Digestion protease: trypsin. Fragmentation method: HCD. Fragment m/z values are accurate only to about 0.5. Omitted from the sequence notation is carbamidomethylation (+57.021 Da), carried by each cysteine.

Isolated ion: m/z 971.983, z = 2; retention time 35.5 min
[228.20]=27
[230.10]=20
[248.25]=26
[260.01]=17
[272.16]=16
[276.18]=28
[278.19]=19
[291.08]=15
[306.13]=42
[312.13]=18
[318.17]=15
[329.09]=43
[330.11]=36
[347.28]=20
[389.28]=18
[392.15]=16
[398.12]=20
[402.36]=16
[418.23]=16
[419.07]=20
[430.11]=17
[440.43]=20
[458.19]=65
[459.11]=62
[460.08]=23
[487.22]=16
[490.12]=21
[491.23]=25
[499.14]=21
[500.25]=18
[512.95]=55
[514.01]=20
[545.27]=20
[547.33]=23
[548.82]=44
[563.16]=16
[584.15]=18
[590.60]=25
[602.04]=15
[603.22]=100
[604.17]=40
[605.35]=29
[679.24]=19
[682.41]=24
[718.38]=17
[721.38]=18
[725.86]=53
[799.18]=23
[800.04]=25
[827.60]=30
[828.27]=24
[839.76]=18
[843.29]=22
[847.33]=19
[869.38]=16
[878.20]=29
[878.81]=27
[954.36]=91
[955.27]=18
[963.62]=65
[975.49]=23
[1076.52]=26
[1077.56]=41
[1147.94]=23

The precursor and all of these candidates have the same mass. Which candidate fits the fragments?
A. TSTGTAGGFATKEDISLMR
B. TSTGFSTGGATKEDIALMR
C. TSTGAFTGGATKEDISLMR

Selected: B, TSTGFSTGGATKEDIALMR. A count of matched b and y ions gives 7 for A, 16 for B and 8 for C.

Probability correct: 0.99
Assigned peaks:
* 272.16 = b3-H2O
* 306.13 = y2
* 329.09 = b4-H2O
* 347.28 = b4
* 419.07 = y3
* 490.12 = y4
* 548.82 = b12(2+)
* 563.16 = b6-H2O
* 603.22 = y5
* 604.17 = y5 isotope
* 682.41 = b7
* 718.38 = y6
* 721.38 = b8-H2O
* 725.86 = y14(2+)
* 827.60 = y16(2+)
* 847.33 = y7
* 878.20 = y17(2+)
* 975.49 = y8
* 1076.52 = y9